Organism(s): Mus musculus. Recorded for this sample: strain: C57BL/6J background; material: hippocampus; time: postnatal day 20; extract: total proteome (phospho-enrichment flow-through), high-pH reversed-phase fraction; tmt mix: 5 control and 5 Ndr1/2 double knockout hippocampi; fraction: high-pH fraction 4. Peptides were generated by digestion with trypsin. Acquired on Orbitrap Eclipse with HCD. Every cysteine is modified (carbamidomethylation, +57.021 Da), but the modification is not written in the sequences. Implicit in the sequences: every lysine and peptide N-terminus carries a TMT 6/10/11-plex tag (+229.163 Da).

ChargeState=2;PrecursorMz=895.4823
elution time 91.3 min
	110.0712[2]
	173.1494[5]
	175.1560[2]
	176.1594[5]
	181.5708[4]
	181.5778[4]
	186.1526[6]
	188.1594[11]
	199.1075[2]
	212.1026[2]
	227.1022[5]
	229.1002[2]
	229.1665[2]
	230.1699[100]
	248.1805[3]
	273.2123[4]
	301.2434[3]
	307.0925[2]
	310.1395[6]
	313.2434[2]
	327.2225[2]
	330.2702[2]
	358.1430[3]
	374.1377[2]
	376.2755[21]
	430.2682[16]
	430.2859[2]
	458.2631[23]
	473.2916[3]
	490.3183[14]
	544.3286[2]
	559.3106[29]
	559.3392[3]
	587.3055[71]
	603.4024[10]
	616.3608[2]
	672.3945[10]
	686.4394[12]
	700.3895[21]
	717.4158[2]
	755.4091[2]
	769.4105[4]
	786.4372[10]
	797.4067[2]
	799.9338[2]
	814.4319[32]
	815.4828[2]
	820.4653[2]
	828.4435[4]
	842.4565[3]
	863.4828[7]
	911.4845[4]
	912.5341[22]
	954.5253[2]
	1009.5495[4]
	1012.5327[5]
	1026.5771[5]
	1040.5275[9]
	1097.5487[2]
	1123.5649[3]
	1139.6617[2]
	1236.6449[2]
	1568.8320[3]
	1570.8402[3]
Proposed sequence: PMEINPEM(+15.99)LNK
Certainty: secure, 99%
Modified residues: oxidation on M8
Monoisotopic mass: 1788.9520 Da
Cleavages seen: 10 of 10
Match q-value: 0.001
Protein: Ubiquitin carboxyl-terminal hydrolase isozyme L1 (Uchl1, Q9R0P9)
Protein positions: 5-15
Annotation: 376.2755 y1, 490.3183 y2, 603.4024 y3, 327.2225 b1, 458.2631 b2, 587.3055 b3, 700.3895 b4, 814.4319 b5, 911.4845 b6, 1040.5275 b7, 473.2916 y2-NH3, 686.4394 y4-CH4SO, 815.4828 y5-CH4SO, 912.5341 y6-CH4SO, 1026.5771 y7-CH4SO, 1139.6617 y8-CH4SO, 797.4067 b5-NH3, 1123.5649 b8-CH4SO, 1236.6449 b9-CH4SO, 430.2682 a2, 559.3106 a3, 672.3945 a4, 786.4372 a5, 1012.5327 a7, 863.4828 p-CH4SO++, 199.1075 internal-PE-CO, 212.1026 internal-NP, 227.1022 internal-PE, 374.1377 internal-PEM(+15.99), 230.1699 intact tag